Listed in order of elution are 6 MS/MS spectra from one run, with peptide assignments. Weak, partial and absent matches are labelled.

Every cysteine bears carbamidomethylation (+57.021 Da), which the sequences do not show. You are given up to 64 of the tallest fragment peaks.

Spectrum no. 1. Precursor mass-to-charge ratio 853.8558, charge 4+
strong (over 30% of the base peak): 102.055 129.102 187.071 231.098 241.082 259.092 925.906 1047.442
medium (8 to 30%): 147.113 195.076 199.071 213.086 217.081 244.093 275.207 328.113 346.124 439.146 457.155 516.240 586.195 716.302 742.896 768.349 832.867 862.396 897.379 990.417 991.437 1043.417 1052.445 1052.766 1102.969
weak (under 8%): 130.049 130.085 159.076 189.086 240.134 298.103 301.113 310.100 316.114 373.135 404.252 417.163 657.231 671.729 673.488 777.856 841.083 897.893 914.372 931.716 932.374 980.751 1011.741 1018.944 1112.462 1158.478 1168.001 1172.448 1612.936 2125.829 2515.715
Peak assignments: a1 (102.06) | y1-H2O (129.10) | y1-NH3 (130.09) | y1 (147.11) | internal EG-CO (159.08) | internal EG (187.07) | internal ES-CO (189.09) | internal ES-H2O (199.07) | internal ES (217.08) | a2 (231.10) | b2-H2O (241.08) | internal EGG (244.09) | b2 (259.09) | y2 (275.21) | internal EEG-H2O (298.10) | internal GGEG (301.11) | internal EEG (316.11) | b3-H2O (328.11) | b3 (346.12) | internal EEGG (373.14) | y3 (404.25) | internal SEEA (417.16) | b4-H2O (457.16) | b5-H2O (586.20) | b6-H2O (657.23) | y13^2+ (768.35) | y14^2+ (832.87) | b8-H2O (914.37) | y16^2+ (925.91) | b8 (932.37) | y17^2+ (990.42) | y18^2+ (1018.94) | b9-H2O (1043.42) | y19^2+ (1047.44) | y20-H2O^2+ (1102.97) | y21-NH3^2+ (1168.00) | b10-H2O (1172.45)
Rank 1: EESEEAKEEEEGGEGEEGEETKEAEEEEKK - very likely

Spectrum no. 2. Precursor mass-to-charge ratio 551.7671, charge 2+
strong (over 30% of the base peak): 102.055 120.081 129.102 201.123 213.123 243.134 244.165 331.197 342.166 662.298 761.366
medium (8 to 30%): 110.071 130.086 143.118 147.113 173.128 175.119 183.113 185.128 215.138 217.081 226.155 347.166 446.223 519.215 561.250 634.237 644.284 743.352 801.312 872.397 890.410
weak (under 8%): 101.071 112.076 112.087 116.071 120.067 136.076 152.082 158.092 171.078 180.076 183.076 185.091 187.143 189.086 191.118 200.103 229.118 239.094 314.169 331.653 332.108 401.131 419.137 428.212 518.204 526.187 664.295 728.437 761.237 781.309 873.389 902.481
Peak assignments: Imm-E (102.06) | y1-H2O (129.10) | y1-NH3 (130.09) | y1 (147.11) | internal VT-CO (173.13) | internal VT-H2O (183.11) | internal SP (185.09) | a2 (185.13) | internal TD-CO (189.09) | internal VT (201.12) | b2 (213.12) | internal LE-CO (215.14) | internal TD (217.08) | y2-H2O (226.16) | internal EV (229.12) | internal LE (243.13) | y2 (244.17) | a3 (314.17) | y3 (331.20) | y6^2+ (331.65) | internal TDD (332.11) | b3 (342.17) | internal TDDS (419.14) | y4-H2O (428.21) | y4 (446.22) | y5 (561.25) | y6-H2O (644.28) | y6 (662.30) | y7-H2O (743.35) | y7 (761.37) | y8-H2O (872.40) | y8-NH3 (873.39) | y8 (890.41)
Rank 1: (+42.01)-GLEVTDDSPK - near certain

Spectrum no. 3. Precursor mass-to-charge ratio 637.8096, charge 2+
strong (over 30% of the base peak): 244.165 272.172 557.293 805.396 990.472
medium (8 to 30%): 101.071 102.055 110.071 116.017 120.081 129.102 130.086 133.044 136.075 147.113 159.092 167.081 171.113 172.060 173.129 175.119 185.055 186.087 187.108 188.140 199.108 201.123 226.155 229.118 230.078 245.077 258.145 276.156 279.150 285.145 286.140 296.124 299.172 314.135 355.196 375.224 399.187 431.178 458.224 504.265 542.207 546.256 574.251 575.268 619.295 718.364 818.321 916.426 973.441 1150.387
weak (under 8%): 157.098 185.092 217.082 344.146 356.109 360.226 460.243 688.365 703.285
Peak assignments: Imm-Q (101.07) | Imm-E (102.06) | y1-H2O (129.10) | y1-NH3 (130.09) | y1 (147.11) | b1 (172.06) | y2-H2O (258.15) | y2 (276.16) | b2 (285.15) | internal IGQ (299.17) | internal VDE (344.15) | y3 (375.22) | internal SVDE (431.18) | y8-H2O^2+ (458.22) | y4 (504.27) | y5 (619.30) | y6 (718.36) | y7 (805.40) | y8-NH3 (916.43) | y9-NH3 (973.44) | y9 (990.47)
Rank 1: (+42.01)-EIGQSVDEVEK - near certain

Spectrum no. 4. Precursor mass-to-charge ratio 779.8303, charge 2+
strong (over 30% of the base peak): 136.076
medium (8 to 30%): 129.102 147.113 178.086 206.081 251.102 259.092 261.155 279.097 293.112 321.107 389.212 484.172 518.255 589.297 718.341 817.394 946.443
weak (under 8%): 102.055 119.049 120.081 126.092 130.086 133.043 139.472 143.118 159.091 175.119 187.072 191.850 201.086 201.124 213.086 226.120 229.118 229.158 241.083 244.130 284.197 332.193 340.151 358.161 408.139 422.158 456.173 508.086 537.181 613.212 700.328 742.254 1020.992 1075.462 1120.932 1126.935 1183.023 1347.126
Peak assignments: Imm-E (102.06) | y1-H2O (129.10) | y1-NH3 (130.09) | Imm-Y (136.08) | y1 (147.11) | a1 (178.09) | internal EG (187.07) | internal EA (201.09) | internal EV-CO (201.12) | b1 (206.08) | internal EV (229.12) | internal EE-H2O (241.08) | y2-NH3 (244.13) | internal DY-CO (251.10) | internal EE (259.09) | y2 (261.16) | internal DY (279.10) | a2 (293.11) | b2 (321.11) | y3 (332.19) | internal EEV-H2O (340.15) | internal EEV (358.16) | y4 (389.21) | internal DYE (408.14) | internal YEE (422.16) | a3 (456.17) | b3 (484.17) | y5 (518.26) | internal DYEE (537.18) | y6 (589.30) | b4 (613.21) | y7-H2O (700.33) | y7 (718.34) | b5 (742.25) | y8 (817.39) | y9 (946.44)
Rank 1: (+42.01)-YDYEEVEAEGANK - near certain

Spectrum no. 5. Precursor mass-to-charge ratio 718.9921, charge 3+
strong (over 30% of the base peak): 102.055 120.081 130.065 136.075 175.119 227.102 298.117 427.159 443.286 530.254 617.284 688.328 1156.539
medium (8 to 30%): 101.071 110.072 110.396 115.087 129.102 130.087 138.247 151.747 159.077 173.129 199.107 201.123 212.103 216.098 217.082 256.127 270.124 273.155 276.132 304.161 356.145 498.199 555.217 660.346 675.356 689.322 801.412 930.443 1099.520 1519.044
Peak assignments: Imm-Q (101.07) | Imm-E (102.06) | internal SA (159.08) | y1 (175.12) | internal PE-CO (199.11) | internal AGS (216.10) | internal PE (227.10) | internal ASP (256.13) | a2 (270.12) | b2 (298.12) | y2 (304.16) | internal PEE (356.15) | b3 (427.16) | b4 (498.20) | y4 (530.25) | b5 (555.22) | y5 (617.28) | y6 (688.33) | y7 (801.41) | y8 (930.44) | y10 (1156.54)
Rank 1: (-17.03)-QWEAGSAGAASPEELASPEER - near certain

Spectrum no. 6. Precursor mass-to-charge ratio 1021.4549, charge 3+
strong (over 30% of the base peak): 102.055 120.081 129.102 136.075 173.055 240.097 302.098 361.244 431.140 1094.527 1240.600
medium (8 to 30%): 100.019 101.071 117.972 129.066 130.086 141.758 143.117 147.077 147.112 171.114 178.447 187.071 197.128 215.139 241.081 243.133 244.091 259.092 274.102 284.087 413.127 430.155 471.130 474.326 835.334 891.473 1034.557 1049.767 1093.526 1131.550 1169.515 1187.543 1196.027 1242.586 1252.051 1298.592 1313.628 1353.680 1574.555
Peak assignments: Imm-Q (101.07) | Imm-E (102.06) | Imm-F (120.08) | y1-H2O (129.10) | y1-NH3 (130.09) | Imm-Y (136.08) | y1 (147.11) | b2 (173.06) | internal GE (187.07) | internal LT-H2O (197.13) | internal LT (215.14) | internal EQ(+0.98)-H2O (241.08) | internal Q(+0.98)I (243.13) | internal EQ(+0.98) (259.09) | a3 (274.10) | b3-H2O (284.09) | b3 (302.10) | y3 (361.24) | b4-H2O (413.13) | b4 (431.14) | y4 (474.33) | y8 (891.47) | y10 (1093.53) | y11 (1240.60) | y12 (1353.68)
Rank 1: DGEQ(+0.98)IEQEEDDEKYIFSDDSSQLTIK - toss-up; alternatively DGEQIEQ(+0.98)EEDDEKYIFSDDSSQLTIK - long shot
Positional isomers that this scan does not fully resolve.

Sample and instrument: The biological source of the sample is Homo sapiens. Experimental condition: run type: fraction series; material: post-mortem brain tissue; clinical group: dementia; fraction: ERLIC fraction 19. Proteolysis was carried out with trypsin. Precursors were fragmented using HCD.